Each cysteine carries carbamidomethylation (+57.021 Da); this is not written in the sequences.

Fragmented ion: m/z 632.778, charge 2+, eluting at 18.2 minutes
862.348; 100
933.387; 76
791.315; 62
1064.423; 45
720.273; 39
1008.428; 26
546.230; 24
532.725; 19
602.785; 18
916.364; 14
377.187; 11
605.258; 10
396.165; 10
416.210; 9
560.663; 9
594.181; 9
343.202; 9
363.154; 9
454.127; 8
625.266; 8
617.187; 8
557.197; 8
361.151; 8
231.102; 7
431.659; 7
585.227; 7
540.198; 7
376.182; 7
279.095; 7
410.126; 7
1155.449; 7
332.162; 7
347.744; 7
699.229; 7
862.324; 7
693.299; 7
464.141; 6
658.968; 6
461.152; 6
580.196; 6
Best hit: SLMAAADNDGDGK
Chance of being right: 99%
Elemental formula: C49H81N15O22S
Intensity explained: 59%
Cleavages seen: 7 of 12
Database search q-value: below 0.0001
Protein: Parvalbumin (OCM, A0AAA9S2U4)
Location: 85-97
Organism: Bos taurus
Neutral mass: 1263.541 Da
Order taken from the database: S1-L2, N8-D9, G10-K13
Explained peaks:
332.162 → b3
376.182 → y4
396.165 → y8++
532.725 → y11++
605.258 → y6
720.273 → y7
791.315 → y8
862.348 → y9
916.364 → y10-NH3
933.387 → y10
1064.423 → y11

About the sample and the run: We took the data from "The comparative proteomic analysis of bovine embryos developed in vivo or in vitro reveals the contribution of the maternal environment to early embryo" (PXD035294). The sample material stems from Bos taurus. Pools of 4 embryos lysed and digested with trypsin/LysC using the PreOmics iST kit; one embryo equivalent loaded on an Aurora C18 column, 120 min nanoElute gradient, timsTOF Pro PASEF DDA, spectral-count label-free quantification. Sample conditions: material: pool of 4 embryos; time: 4-6 cell stage. The proteins underwent trypsin digestion. The mass spectrometer was timsTOF.